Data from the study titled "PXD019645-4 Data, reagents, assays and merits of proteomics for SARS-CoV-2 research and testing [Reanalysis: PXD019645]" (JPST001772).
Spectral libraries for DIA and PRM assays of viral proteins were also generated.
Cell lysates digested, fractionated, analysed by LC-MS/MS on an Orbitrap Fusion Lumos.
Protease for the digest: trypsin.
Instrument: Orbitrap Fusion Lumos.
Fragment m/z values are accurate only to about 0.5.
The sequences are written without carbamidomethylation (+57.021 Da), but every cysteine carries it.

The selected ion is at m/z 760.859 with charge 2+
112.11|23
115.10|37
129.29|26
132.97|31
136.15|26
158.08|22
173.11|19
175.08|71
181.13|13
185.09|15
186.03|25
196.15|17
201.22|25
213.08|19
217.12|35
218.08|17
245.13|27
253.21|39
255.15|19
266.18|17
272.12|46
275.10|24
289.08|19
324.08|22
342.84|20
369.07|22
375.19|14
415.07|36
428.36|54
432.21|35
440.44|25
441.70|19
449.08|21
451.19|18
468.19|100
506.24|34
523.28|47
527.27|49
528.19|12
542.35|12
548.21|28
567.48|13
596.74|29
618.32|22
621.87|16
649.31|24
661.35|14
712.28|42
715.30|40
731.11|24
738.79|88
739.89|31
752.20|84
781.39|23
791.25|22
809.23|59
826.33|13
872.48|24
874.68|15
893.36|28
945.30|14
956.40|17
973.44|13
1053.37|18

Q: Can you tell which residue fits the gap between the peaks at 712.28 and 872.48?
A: The match is cysteine (C) with carbamidomethylation: gap 160.20, residue mass 160.03.

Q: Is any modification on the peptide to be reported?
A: Yes, it is modified: cyclisation to pyroglutamate on the N-terminus.

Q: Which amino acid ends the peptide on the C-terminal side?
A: Arginine [R].

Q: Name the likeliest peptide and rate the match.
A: [Gln->pyro-Glu]-QSLRPFCTVCNR (prob. 0.99)

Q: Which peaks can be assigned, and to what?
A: 112.11 b(1)+, 158.08 y(1)-NH3+, 175.08 y(1)+, 272.12 y(2)-NH3+, 289.08 y(2)+, 449.08 y(3)+, 451.19 b(4)-NH3+, 468.19 b(4)+, 527.27 y(8)++, 548.21 y(4)+ or b(5)-NH3+, 649.31 y(5)+, 712.28 b(6)+, 791.25 y(6)-H2O+, 809.23 y(6)+, 872.48 b(7)+, 956.40 y(7)+, 973.44 b(8)+, 1053.37 y(8)+